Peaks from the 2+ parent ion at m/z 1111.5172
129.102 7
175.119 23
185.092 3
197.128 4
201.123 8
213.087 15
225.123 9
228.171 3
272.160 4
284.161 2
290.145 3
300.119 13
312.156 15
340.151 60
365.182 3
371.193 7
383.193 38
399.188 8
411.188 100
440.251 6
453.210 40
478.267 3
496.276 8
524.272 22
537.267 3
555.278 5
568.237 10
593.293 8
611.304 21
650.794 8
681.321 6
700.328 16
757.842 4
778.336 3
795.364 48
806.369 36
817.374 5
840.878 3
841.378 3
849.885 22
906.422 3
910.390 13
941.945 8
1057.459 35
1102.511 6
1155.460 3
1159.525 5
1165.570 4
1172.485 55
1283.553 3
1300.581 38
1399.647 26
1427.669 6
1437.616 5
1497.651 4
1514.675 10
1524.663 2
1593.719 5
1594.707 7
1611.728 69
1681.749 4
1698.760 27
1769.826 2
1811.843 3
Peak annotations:
175.119 → y1 +R
290.145 → y2 +D
453.210 → y3 +Y
568.237 → y4 +D
681.321 → y5 +L
795.364 → y6 +N
910.390 → y7 +D
1057.459 → y8 +F
1172.485 → y9 +D
1300.581 → y10 +K
650.794 → y10^2
1399.647 → y11 +V
700.328 → y11^2
1514.675 → y12 +D
757.842 → y12^2
1611.728 → y13 +P
806.369 → y13^2
1698.760 → y14 +S
849.885 → y14^2
1811.843 → y15 +L
906.422 → y15^2
941.945 → y16^2 +A
225.123 → b2 +(pyro)-QL
340.151 → b3 +D
411.188 → b4 +A
524.272 → b5 +L
611.304 → b6 +S
1165.570 → b11
1427.669 → b13 +FD
1769.826 → b16 +NLD
778.336 → y6-NH3
1155.460 → y9-NH3
1283.553 → y10-NH3
1497.651 → y12-NH3
1593.719 → y13-H2O
1594.707 → y13-NH3
1681.749 → y14-NH3
840.878 → y14-H2O^2
841.378 → y14-NH3^2
593.293 → b6-H2O
197.128 → a2
312.156 → a3
383.193 → a4
496.276 → a5
1102.511 → precursor-H2O^2
185.092 → int(SP)
201.123 → int(LS)
213.087 → int(PD)
228.171 → int(VK)
272.160 → int(ALS)
300.119 → int(SPD)
399.188 → int(SPDV)
440.251 → int(PDVK)
555.278 → int(PDVKD)
Proposed peptide: (pyro)-QLDALSPDVKDFDNLDYDR
Confidence in the match: 99%
Competing matches: none
Modifications: cyclisation to pyroglutamate on the N-terminus
Error: +1.1 ppm
Bond coverage: 17 of 18
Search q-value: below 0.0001
Measured neutral mass: 2221.020 Da

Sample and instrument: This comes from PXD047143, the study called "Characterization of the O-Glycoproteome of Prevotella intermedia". Organism: Prevotella intermedia ATCC 25611 = DSM 20706. Conditions of this sample: strain: ATCC 25611. The enzyme used for digestion was trypsin. Instrument used: Orbitrap Fusion Lumos.